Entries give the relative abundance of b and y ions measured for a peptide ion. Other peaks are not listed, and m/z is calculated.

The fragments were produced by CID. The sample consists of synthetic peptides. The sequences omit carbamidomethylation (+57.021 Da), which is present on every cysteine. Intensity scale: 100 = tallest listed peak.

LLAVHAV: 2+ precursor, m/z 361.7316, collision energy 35
227.18 | 41 (b2)
298.21 | 4 (b3)
303.19 | 1 (b6^2+)
326.18 | 2 (y3)
425.25 | 6 (y4)
496.29 | 100 (y5)
609.37 | 6 (y6)

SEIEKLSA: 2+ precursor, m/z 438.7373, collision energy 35
177.09 | 5 (y2)
217.08 | 52 (b2)
290.17 | 1 (y3)
330.17 | 21 (b3)
394.21 | 24 (b7^2+)
395.22 | 1 (y7^2+)
418.27 | 6 (y4)
459.21 | 4 (b4)
547.31 | 32 (y5)
587.30 | 2 (b5)
660.39 | 100 (y6)
700.39 | 9 (b6)
787.42 | 12 (b7)

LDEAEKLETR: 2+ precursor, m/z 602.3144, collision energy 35
229.12 | 14 (b2)
323.70 | 1 (y5^2+)
358.16 | 24 (b3)
388.22 | 2 (y6^2+)
429.20 | 4 (b4)
464.73 | 1 (b8^2+)
488.26 | 100 (y8^2+)
515.26 | 2 (b9^2+)
518.29 | 4 (y4)
545.77 | 14 (y9^2+)
558.24 | 15 (b5)
646.39 | 49 (y5)
775.43 | 79 (y6)
846.47 | 14 (y7)
975.51 | 39 (y8)

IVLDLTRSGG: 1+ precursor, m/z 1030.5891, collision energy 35
376.19 | 1 (y4)
441.27 | 7 (b4)
477.24 | 4 (y5)
554.35 | 3 (b5)
590.33 | 100 (y6)
655.40 | 4 (b6)
705.35 | 7 (y7)
811.50 | 28 (b7)
818.44 | 3 (y8)
898.54 | 6 (b8)
917.51 | 5 (y9)
955.56 | 5 (b9)

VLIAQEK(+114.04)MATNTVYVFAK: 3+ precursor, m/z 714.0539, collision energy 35
213.16 | 10 (b2)
314.18 | 1 (y5^2+)
326.24 | 12 (b3)
363.71 | 2 (y6^2+)
365.22 | 9 (y3)
397.28 | 8 (b4)
414.24 | 1 (y7^2+)
464.29 | 7 (y4)
471.26 | 3 (y8^2+)
514.28 | 7 (b8^2+)
521.78 | 9 (y9^2+)
525.34 | 9 (b5)
549.80 | 5 (b9^2+)
557.30 | 4 (y10^2+)
600.33 | 18 (b10^2+)
622.82 | 11 (y11^2+)
627.35 | 48 (y5)
654.38 | 12 (b6)
657.35 | 11 (b11^2+)
726.42 | 26 (y6)
743.89 | 15 (y12^2+)
757.41 | 10 (b13^2+)
808.41 | 19 (y13^2+)
827.47 | 19 (y7)
872.44 | 14 (y14^2+)
888.47 | 19 (b15^2+)
896.52 | 12 (b7)
907.96 | 100 (y15^2+)
941.51 | 20 (y8)
962.01 | 6 (b16^2+)
964.50 | 93 (y16^2+)
997.52 | 4 (b17^2+)
1021.04 | 7 (y17^2+)
1027.56 | 8 (b8)
1042.56 | 13 (y9)
1098.60 | 9 (b9)
1113.59 | 6 (y10)
1199.65 | 4 (b10)
1244.63 | 2 (y11)

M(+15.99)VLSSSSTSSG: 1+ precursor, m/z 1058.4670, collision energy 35
360.20 | 18 (b3)
438.18 | 4 (y5)
447.23 | 22 (b4)
525.22 | 10 (y6)
534.26 | 12 (b5)
612.25 | 35 (y7)
621.29 | 33 (b6)
699.28 | 78 (y8)
708.32 | 27 (b7)
809.37 | 65 (b8)
812.36 | 96 (y9)
896.40 | 82 (b9)
911.43 | 18 (y10)
983.43 | 100 (b10)

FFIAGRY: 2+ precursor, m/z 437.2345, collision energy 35
182.08 | 2 (y1)
290.17 | 2 (y5^2+)
295.14 | 58 (b2)
346.70 | 2 (b6^2+)
363.70 | 4 (y6^2+)
395.20 | 23 (y3)
408.23 | 21 (b3)
466.24 | 46 (y4)
479.27 | 11 (b4)
579.32 | 100 (y5)
692.39 | 3 (b6)
726.39 | 3 (y6)

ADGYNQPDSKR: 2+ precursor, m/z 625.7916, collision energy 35
244.09 | 1 (b3)
390.25 | 10 (y3)
407.16 | 1 (b4)
422.72 | 5 (y7^2+)
504.25 | 7 (y8^2+)
505.27 | 1 (y4)
521.20 | 2 (b5)
532.76 | 100 (y9^2+)
590.27 | 7 (y10^2+)
602.33 | 45 (y5)
649.26 | 3 (b6)
730.38 | 11 (y6)
844.43 | 12 (y7)
861.34 | 2 (b8)
1076.46 | 2 (b10)

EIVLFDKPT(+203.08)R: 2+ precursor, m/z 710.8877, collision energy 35
243.13 | 15 (b2)
342.20 | 25 (b3)
410.21 | 1 (y5^2+)
455.29 | 15 (b4)
471.77 | 2 (b8^2+)
479.25 | 1 (y2)
483.75 | 4 (y6^2+)
540.29 | 30 (y7^2+)
576.30 | 52 (y3)
589.82 | 50 (y8^2+)
602.35 | 13 (b5)
646.37 | 19 (y9^2+)
704.39 | 100 (y4)
717.38 | 9 (b6)
819.42 | 46 (y5)
845.48 | 4 (b7)
966.49 | 64 (y6)
1079.57 | 29 (y7)
1178.64 | 9 (y8)

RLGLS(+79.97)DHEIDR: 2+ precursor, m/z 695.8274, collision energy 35
270.19 | 13 (b2)
290.15 | 3 (y2)
304.15 | 3 (b5^2+)
327.21 | 3 (b3)
403.23 | 16 (y3)
440.30 | 4 (b4)
476.18 | 1 (y7^2+)
532.27 | 5 (y4)
551.26 | 3 (b9^2+)
561.23 | 2 (y9^2+)
607.30 | 5 (b5)
608.77 | 12 (b10^2+)
617.78 | 4 (y10^2+)
669.33 | 100 (y5)
722.32 | 22 (b6)
784.36 | 20 (y6)
859.38 | 3 (b7)
951.36 | 5 (y7)
988.42 | 7 (b8)
1101.51 | 5 (b9)
1121.46 | 12 (y9)
1216.54 | 16 (b10)
1234.55 | 2 (y10)

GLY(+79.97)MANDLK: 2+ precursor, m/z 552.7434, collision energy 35
171.11 | 6 (b2)
245.14 | 2 (y4^2+)
260.20 | 24 (y2)
346.18 | 1 (y6^2+)
375.22 | 11 (y3)
414.14 | 50 (b3)
467.69 | 7 (y7^2+)
489.27 | 20 (y4)
524.23 | 19 (y8^2+)
545.18 | 8 (b4)
560.30 | 22 (y5)
616.22 | 13 (b5)
691.34 | 47 (y6)
730.26 | 5 (b6)
845.29 | 23 (b7)
934.37 | 100 (y7)
958.37 | 7 (b8)